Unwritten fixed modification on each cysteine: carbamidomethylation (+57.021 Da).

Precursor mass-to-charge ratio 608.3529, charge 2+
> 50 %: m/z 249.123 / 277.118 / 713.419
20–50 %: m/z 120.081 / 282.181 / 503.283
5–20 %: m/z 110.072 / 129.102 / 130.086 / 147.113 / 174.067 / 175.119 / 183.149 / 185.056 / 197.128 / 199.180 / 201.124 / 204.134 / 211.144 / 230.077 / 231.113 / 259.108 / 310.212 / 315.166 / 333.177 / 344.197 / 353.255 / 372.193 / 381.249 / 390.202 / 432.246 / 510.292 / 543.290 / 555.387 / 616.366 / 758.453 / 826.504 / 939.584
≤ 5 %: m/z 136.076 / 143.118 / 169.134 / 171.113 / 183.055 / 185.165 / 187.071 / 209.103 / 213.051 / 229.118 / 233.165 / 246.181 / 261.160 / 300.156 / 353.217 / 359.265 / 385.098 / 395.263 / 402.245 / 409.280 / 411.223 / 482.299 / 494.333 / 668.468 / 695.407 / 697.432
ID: EFIIPIAVEGK
Match confidence: firm, 99%
Molecular formula: C58H94N12O16
Monoisotopic mass: 1214.6911 Da
Precursor error: +0.1 ppm
Observed mass: 1214.691 Da
Stretches of unproven order: E1-F2
Peak identities: 120.081 (immonium F), 129.102 (y1-H2O), 130.086 (y1-NH3), 143.118 (int(AV-CO)), 147.113 (y1), 171.113 (int(AV)), 183.149 (int(IP-CO)), 187.071 (int(EG)), 201.124 (int(VE-CO)), 204.134 (y2), 211.144 (int(IP)), 229.118 (int(VE)), 233.165 (int(FI-CO)), 249.123 (a2), 259.108 (b2-H2O), 261.160 (int(FI)), 277.118 (b2), 282.181 (int(PIA)), 300.156 (int(AVE)), 315.166 (y3-H2O), 333.177 (y3), 372.193 (b3-H2O), 381.249 (int(PIAV)), 390.202 (b3), 395.263 (int(IPIA)), 432.246 (y4), 503.283 (b4), 510.292 (int(PIAVE)), 616.366 (y6), 695.407 (b6-H2O), 713.419 (b6), 826.504 (y8), 939.584 (y9)

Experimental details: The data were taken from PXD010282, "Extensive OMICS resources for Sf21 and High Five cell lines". Species in the dataset: Spodoptera frugiperda and Trichoplusia ni. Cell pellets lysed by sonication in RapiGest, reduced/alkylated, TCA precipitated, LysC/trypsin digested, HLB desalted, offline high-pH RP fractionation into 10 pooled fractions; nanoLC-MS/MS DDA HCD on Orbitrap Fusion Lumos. Sample conditions: strain: Sf21; material: cells; extract: tryptic peptides, high pH reversed-phase prefractionated; method: MaxQuant Andromeda peak list, HCD FTMS. Proteolytic enzyme: trypsin. Where isotope peaks gave a fragment's charge, it was converted to its singly charged m/z.